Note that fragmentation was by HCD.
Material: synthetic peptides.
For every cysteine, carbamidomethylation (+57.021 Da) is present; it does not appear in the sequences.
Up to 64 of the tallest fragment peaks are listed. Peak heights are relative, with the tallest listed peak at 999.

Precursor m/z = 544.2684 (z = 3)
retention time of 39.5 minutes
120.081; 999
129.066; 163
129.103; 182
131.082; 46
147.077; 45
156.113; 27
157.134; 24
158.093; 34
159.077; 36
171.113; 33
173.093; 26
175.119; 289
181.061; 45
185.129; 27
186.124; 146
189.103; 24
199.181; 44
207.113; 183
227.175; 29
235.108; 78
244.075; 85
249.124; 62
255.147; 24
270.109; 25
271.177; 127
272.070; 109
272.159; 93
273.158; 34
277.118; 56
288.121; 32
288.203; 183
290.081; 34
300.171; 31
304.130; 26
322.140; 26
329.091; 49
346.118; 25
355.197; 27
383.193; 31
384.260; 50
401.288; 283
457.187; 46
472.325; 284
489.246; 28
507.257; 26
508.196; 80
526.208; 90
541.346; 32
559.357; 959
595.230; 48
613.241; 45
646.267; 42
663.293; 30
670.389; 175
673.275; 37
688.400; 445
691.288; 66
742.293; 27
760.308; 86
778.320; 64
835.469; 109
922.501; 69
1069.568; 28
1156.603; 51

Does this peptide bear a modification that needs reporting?
No, none to report.

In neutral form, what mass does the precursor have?
Evaluating 3 × (m/z − 1.00728) gives 1629.783 Da.

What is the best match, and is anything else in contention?
ECGKSFSFESALIR (secure, 99%)

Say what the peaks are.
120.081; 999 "immonium F"
129.066; 163 "unassigned"
129.103; 182 "unassigned"
131.082; 46 "int(SA-CO)"
147.077; 45 "unassigned"
156.113; 27 "unassigned"
157.134; 24 "int(AL-CO)"
158.093; 34 "y1-NH3"
159.077; 36 "int(SA)"
171.113; 33 "unassigned"
173.093; 26 "unassigned"
175.119; 289 "y1"
181.061; 45 "unassigned"
185.129; 27 "int(AL)"
186.124; 146 "int(GK)"
189.103; 24 "unassigned"
199.181; 44 "int(LI-CO)"
207.113; 183 "int(SF-CO)"
227.175; 29 "int(LI)"
235.108; 78 "int(SF)"
244.075; 85 "unassigned"
249.124; 62 "int(FE-CO)"
255.147; 24 "int(GKS-H2O)"
270.109; 25 "int(ESA-H2O)"
271.177; 127 "y2-NH3"
272.070; 109 "b2-H2O"
272.159; 93 "int(SAL)"
273.158; 34 "int(GKS)"
277.118; 56 "int(FE)"
288.121; 32 "int(ESA)"
288.203; 183 "y2"
290.081; 34 "b2"
300.171; 31 "unassigned"
304.130; 26 "int(SFS-H2O)"
322.140; 26 "int(SFS)"
329.091; 49 "b3-H2O"
346.118; 25 "unassigned"
355.197; 27 "unassigned"
383.193; 31 "unassigned"
384.260; 50 "y3-NH3"
401.288; 283 "y3"
457.187; 46 "b4-H2O"
472.325; 284 "y4"
489.246; 28 "unassigned"
507.257; 26 "unassigned"
508.196; 80 "unassigned"
526.208; 90 "unassigned"
541.346; 32 "y5-H2O"
559.357; 959 "y5"
595.230; 48 "unassigned"
613.241; 45 "unassigned"
646.267; 42 "unassigned"
663.293; 30 "b12-H2O^2"
670.389; 175 "y6-H2O"
673.275; 37 "unassigned"
688.400; 445 "y6"
691.288; 66 "b6-H2O"
742.293; 27 "unassigned"
760.308; 86 "unassigned"
778.320; 64 "b7-H2O"
835.469; 109 "y7"
922.501; 69 "y8"
1069.568; 28 "y9"
1156.603; 51 "y10"

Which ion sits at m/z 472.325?
Peak m/z 472.325 -> y4: the last 4 residues (ALIR), charge 1+.

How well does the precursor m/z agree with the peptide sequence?
The m/z calculates to 544.2680, so the error is +0.8 ppm.